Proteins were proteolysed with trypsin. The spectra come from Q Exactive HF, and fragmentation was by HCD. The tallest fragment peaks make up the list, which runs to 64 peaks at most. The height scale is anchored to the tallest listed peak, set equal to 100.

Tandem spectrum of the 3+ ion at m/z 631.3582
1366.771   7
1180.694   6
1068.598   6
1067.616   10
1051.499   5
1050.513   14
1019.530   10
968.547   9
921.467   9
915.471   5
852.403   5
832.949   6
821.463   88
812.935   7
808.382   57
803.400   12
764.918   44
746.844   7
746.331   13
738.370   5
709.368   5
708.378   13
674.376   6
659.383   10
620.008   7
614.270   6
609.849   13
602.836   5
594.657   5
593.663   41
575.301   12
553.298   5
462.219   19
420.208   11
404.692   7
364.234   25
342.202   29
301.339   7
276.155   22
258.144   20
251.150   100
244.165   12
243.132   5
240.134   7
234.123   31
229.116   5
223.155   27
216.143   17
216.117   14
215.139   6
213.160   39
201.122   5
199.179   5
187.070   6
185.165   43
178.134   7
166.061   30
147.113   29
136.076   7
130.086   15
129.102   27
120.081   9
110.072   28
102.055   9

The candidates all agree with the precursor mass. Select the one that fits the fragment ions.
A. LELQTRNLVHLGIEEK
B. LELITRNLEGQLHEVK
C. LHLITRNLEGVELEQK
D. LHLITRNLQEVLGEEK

D - LHLITRNLQEVLGEEK.

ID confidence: confident
Peak labels:
| m/z | ion |
|---|---|
| 102.055 | immonium E |
| 110.072 | immonium H |
| 129.102 | y1-H2O |
| 130.086 | y1-NH3 |
| 147.113 | y1 |
| 185.165 | int(VL-CO) |
| 187.070 | int(GE) |
| 201.122 | int(EV-CO) |
| 213.160 | int(VL) |
| 215.139 | int(IT) |
| 223.155 | a2 |
| 229.116 | int(EV) |
| 251.150 | b2 |
| 258.144 | y2-H2O |
| 276.155 | y2 |
| 342.202 | int(EVL) |
| 364.234 | b3 |
| 462.219 | y4 |
| 575.301 | y5 |
| 593.663 | y15^3 |
| 609.849 | b10^2 |
| 659.383 | b11^2 |
| 674.376 | y6 |
| 708.378 | y12^2 |
| 764.918 | y13^2 |
| 821.463 | y14^2 |